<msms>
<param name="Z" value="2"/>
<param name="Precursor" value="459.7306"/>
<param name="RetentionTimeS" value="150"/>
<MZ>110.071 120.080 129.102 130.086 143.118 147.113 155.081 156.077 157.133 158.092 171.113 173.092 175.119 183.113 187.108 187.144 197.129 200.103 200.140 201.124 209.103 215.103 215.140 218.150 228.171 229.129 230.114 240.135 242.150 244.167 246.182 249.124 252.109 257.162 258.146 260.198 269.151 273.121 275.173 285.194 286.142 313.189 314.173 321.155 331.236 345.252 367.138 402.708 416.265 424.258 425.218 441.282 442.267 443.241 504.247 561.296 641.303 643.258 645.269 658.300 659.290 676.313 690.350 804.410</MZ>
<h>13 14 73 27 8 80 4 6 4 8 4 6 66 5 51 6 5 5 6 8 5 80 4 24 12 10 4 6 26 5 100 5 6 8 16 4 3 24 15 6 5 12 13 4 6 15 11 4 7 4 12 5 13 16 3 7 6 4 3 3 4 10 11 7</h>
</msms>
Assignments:
  147.113 y_1+
  200.140 b_2+
  129.102 y_1-H2O+
  130.086 y_1-NH3+
  258.146 y_2-H2O+
  183.113 b_2-NH3+
Candidate: KAQEDAEK
Certainty: 70%
Competing matches: none close

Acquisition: Organism(s): Homo sapiens. Sample conditions: strain: HEK293T; material: cells; genotype: overexpression of Flag-tagged Amuc_2172; treatment: bait: Flag-Amuc_2172; extract: anti-Flag immunoprecipitation. The peptides result from digestion with trypsin. Instrument: Orbitrap Fusion Lumos (fragmentation by HCD).